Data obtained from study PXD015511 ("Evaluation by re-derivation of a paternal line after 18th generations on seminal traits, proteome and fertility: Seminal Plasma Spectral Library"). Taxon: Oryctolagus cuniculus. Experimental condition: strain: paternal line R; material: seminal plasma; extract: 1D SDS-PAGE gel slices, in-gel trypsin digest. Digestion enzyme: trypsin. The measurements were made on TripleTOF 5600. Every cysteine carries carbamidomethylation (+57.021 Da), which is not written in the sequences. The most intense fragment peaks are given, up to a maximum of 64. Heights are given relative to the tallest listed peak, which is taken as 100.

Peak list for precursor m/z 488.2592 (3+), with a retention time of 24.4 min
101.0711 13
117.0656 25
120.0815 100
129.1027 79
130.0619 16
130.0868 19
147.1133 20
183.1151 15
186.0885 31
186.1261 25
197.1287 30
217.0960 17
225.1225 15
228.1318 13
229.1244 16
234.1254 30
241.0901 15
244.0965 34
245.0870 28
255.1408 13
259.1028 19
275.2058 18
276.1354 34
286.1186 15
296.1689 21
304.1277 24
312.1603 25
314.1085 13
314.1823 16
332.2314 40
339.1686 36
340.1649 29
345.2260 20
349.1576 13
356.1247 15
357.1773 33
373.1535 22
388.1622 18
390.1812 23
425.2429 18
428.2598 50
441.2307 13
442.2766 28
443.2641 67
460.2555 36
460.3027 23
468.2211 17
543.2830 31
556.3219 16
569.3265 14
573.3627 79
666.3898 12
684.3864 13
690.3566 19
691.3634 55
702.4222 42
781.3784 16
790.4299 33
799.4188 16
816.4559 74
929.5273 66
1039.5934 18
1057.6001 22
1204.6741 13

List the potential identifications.
GSNFQLNELQGKK (confidence 0.99)

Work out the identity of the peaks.
ion	m/z
imm(F)	120.08
y1-18	129.10
y5	573.36
y7	816.46
y4-17	443.26
y8	929.53
y6	702.42
y3	332.23
LNE-18 internal	339.17
LNE internal	357.18
y4-18	442.28
a2	117.07
y9	1057.60
y1	147.11
b3	259.10
y1-17	130.09
b4-18	388.16
y2	275.21
y9-18	1039.59
y7-17	799.42
QGK internal	314.18
b3-18	241.09
y10	1204.67
imm(Q)	101.07

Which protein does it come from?
Serotransferrin (TF, P19134), residues 123 to 135; it is shared, with other genes numbering 1.

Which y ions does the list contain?
y1, y2, y3, y5, y6, y7, y8, y9 and y10.